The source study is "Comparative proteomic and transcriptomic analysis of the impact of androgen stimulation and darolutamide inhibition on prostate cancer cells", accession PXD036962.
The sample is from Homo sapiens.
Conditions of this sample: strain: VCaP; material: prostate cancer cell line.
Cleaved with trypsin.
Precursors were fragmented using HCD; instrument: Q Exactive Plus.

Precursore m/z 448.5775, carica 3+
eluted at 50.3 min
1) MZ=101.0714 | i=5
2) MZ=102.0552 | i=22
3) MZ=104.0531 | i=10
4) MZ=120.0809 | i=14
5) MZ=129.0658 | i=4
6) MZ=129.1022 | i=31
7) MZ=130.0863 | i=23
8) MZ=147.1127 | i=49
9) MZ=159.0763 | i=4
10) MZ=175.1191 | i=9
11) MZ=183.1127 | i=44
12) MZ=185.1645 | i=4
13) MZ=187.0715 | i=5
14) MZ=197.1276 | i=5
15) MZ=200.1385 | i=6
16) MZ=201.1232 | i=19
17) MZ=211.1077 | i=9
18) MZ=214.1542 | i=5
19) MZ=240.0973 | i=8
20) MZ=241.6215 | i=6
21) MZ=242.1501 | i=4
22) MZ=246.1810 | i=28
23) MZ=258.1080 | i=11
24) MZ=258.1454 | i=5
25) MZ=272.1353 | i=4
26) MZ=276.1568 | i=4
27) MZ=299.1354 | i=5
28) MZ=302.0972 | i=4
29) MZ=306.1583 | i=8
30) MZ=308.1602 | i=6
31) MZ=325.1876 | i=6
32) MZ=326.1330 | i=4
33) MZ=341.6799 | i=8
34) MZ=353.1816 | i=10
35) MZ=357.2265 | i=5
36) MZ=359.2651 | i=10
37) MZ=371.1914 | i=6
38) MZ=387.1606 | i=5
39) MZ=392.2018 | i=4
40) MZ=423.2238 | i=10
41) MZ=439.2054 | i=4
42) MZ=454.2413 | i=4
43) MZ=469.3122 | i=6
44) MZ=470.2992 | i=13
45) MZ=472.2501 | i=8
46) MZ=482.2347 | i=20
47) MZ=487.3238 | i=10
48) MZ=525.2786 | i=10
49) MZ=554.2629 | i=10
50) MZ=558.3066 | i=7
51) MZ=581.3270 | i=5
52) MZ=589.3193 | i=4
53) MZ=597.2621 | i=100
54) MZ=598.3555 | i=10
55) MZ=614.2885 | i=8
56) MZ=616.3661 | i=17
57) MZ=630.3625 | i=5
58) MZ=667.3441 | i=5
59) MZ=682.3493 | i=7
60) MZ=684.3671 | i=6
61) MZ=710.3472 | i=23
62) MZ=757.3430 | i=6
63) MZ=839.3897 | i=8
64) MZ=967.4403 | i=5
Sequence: EVDRDIEQIVK
ID confidence: confident
Calculated mass: 1342.7092 Da | Error: +1.1 ppm | Cleavages seen: 6 of 10 | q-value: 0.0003 | Protein: LysM and putative peptidoglycan-binding domain-containing protein 3 (LYSMD3, Q7Z3D4) | Residues whose order the peaks leave open: E1-V2, D3-I6
Fragment ions:
m/z 597.2621: b(5)-H2O
m/z 147.1127: y(1)
m/z 129.1022: y(1)-H2O
m/z 246.1810: y(2)
m/z 130.0863: y(1)-NH3
m/z 710.3472: b(6)-H2O
m/z 102.0552: a(1)
m/z 482.2347: b(4)-H2O
m/z 201.1232: a(2)
m/z 616.3661: y(5)
m/z 470.2992: y(4)-NH3
m/z 258.1080: internal EQ
m/z 598.3555: y(5)-H2O
m/z 487.3238: y(4)
m/z 359.2651: y(3)
m/z 353.1816: internal IEQ-H2O
m/z 211.1077: b(2)-H2O
m/z 240.0973: internal EQ-H2O
m/z 839.3897: b(7)-H2O
m/z 558.3066: y(9)++
m/z 469.3122: y(4)-H2O
m/z 371.1914: internal IEQ
m/z 241.6215: b(4)-H2O++
m/z 387.1606: internal DRD
m/z 101.0714: imm(Q)
m/z 214.1542: internal QI-CO
m/z 967.4403: b(8)-H2O
m/z 299.1354: b(5)-H2O++
m/z 272.1353: internal DR
m/z 242.1501: internal QI
m/z 326.1330: b(3)-H2O